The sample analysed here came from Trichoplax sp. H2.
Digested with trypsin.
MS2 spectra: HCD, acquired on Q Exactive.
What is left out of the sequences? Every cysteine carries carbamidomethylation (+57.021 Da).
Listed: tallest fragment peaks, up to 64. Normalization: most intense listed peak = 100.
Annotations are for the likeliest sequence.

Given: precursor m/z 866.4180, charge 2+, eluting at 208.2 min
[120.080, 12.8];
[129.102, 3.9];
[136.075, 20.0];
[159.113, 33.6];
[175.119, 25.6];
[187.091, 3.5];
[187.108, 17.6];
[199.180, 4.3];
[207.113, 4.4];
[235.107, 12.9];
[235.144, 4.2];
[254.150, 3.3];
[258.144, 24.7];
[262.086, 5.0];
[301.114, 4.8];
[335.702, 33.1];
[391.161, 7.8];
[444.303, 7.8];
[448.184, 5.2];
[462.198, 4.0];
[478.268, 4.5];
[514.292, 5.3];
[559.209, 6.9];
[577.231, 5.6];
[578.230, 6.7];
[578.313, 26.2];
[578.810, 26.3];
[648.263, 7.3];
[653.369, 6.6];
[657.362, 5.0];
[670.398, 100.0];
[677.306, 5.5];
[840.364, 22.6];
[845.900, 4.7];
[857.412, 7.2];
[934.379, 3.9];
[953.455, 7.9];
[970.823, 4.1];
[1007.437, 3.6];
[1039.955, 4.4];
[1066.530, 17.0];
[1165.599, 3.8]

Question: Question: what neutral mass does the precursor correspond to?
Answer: Computed: 1730.821 Da. Method: (m/z − 1.00728) × 2.

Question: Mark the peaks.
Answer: 120.080 immonium F, 175.119 y(1), 301.114 int. GGAD, 391.161 b(4), 444.303 y(3), 462.198 b(5), 478.268 y(8)^2+, 559.209 b(6)-H2O, 578.313 y(10)^2+, 578.810 y(10)^2+ 13C, 648.263 b(7), 653.369 y(5)-NH3, 670.398 y(5), 857.412 precursor-H2O^2+

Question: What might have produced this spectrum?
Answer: [+42.0106]-SFGGADAEGLDPEIRR (firm, 99%)

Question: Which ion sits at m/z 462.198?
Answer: That peak, m/z 462.198, is b(5): the first 5 residues (SFGGA), charge 1+.

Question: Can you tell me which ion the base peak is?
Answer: The peak at m/z 670.398 is the ion y(5), which here means the last 5 residues (PEIRR), charge 1+.

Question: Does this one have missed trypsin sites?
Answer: The missed-cleavage count is 1, with no cut after R15.